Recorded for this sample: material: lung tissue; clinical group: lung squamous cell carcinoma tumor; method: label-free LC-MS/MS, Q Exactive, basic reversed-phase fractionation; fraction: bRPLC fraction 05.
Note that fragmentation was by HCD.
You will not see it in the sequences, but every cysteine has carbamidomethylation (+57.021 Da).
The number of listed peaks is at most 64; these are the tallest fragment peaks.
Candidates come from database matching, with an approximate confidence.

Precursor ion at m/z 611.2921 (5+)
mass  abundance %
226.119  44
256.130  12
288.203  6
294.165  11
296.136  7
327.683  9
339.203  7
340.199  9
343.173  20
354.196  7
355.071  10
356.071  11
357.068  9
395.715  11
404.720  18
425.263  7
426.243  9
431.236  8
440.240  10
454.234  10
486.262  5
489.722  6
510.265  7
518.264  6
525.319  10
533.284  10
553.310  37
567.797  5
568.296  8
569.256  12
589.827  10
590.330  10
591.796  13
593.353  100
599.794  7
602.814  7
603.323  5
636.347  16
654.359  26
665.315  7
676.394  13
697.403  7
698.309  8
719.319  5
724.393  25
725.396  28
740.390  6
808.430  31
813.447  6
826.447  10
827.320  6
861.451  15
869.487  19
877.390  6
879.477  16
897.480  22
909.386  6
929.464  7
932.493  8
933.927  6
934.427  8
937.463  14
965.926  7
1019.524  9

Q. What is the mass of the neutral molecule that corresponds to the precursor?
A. The calculation (m/z − 1.00728) × 5 returns 3051.424 Da.

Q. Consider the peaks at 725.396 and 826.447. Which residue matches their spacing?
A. The gap is 101.051, which matches threonine (T), residue mass 101.048.

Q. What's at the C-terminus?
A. Arginine [R].

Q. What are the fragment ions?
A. [(288.203, "y2"), (425.263, "y3"), (593.353, "y5"), (724.393, "y6"), (861.451, "y7"), (932.493, "y8"), (1019.524, "y9"), (510.265, "y9++"), (591.796, "y10++"), (665.315, "y11++"), (909.386, "y15++"), (965.926, "y16++"), (719.319, "y18+++"), (343.173, "b3"), (553.310, "b5"), (654.359, "b6"), (327.683, "b6++"), (725.396, "b7"), (826.447, "b8"), (897.480, "b9"), (877.390, "y15-CH4SO++"), (933.927, "y16-CH4SO++"), (636.347, "b6-H2O"), (354.196, "b7-H2O++"), (808.430, "b8-H2O"), (404.720, "b8-H2O++"), (879.477, "b9-H2O"), (440.240, "b9-H2O++"), (525.319, "a5"), (697.403, "a7"), (869.487, "a9"), (226.119, "int. PQ"), (296.136, "int. SAH"), (339.203, "int. PQL"), (569.256, "int. PQLDD"), (934.427, "y16-CH4SO++ M+1")]

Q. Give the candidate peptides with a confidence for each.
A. {"DRAPLTATAPQLDDEEM[Oxidation]YSAHMPAHLR": "confident, 99%"}

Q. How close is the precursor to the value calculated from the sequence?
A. Referenced to the computed m/z of 611.2908, the error is +2.0 ppm.

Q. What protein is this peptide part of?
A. Marginal zone B- and B1-cell-specific protein (MZB1, Q8WU39), residues 23 to 49.

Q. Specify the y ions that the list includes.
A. y2, y3, y5, y6, y7, y8, y9, y10, y11, y15, y16 and y18.